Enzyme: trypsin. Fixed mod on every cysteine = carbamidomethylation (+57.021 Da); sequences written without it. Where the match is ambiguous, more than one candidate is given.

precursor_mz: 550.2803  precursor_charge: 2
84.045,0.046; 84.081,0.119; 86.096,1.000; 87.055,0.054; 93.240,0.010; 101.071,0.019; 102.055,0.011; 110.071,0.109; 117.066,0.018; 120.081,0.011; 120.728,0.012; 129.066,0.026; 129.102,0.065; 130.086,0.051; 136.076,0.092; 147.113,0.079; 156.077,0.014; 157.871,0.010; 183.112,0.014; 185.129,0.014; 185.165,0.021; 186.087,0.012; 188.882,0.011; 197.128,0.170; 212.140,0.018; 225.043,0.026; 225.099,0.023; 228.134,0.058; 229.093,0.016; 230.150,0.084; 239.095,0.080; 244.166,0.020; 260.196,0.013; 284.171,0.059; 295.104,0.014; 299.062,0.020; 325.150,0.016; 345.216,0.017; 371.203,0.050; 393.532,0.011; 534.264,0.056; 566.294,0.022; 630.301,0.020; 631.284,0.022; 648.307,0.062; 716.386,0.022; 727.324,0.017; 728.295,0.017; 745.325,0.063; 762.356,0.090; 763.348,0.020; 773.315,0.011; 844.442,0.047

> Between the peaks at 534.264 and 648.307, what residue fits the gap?
That is a gap of 114.043, so it matches asparagine (N) (residue mass 114.043).

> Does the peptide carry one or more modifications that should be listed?
Yes - cyclisation to pyroglutamate on the N-terminus.

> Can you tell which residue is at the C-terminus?
Lysine, symbol K.

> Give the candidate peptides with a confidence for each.
[-17.0265]-QILNNYSHK (prob. 99%)

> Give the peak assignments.
y1 (147.11), y2 (284.17), y3 (371.20), y4 (534.26), y5 (648.31), y6 (762.36), b5 (566.29), y1-H2O (129.10), y1-NH3 (130.09), y5-H2O (630.30), y5-NH3 (631.28), y6-NH3 (745.33), a1 (84.05), a2 (197.13), int SH (225.10), int LN (228.13), int NN (229.09), Imm-K-NH3 (84.08), Imm-L/I (86.10), Imm-N (87.06), Imm-Q (101.07), Imm-H (110.07), Imm-Y (136.08)

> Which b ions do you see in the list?
b5.

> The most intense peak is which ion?
m/z 86.096 is assigned as Imm-L/I, that is, the immonium ion of leucine or isoleucine.

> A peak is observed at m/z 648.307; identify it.
The ion at m/z 648.307 is y5, corresponding to the last 5 residues (NYSHK), charge 1+.